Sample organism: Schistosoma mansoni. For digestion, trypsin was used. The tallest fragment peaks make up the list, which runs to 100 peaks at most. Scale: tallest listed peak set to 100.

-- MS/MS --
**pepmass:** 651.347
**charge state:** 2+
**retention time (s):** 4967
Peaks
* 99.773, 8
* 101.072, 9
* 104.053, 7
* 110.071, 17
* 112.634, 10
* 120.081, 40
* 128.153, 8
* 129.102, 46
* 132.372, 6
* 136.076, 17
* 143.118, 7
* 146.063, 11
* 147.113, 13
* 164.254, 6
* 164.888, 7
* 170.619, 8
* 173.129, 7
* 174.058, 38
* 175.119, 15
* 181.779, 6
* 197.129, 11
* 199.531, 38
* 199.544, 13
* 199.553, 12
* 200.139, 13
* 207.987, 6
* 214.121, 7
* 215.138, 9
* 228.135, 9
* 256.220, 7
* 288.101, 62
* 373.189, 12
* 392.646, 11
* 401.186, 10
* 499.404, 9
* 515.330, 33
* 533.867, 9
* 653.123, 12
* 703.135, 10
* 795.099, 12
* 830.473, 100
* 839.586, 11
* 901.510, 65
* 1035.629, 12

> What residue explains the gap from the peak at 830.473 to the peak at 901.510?
Observed 71.037, residue mass 71.037, matched to alanine (A).

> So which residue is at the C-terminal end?
Residue: arginine (R).

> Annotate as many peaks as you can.
y1 +R at 175.119, y4 +NIL at 515.330, y7 +SID at 830.473, y8 +A at 901.510, b1 +(ac)-M at 174.058, b2 +N at 288.101, b3 +L at 401.186, a1 at 146.063, a3 at 373.189, NL-CO internal at 200.139, NL internal at 228.135, imm M at 104.053

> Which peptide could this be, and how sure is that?
1. (ac)-MNLASIDNILR: firm

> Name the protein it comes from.
Ribosomal RNA-processing protein 40 (A0A5K4F1R8), residues 1 to 11 (other genes whose proteins hold it: 1).

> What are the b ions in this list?
b1, b2 and b3.

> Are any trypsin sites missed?
Zero.

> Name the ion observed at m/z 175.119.
The annotation at m/z 175.119 is y1, which stands for the last residue (R), charge 1+.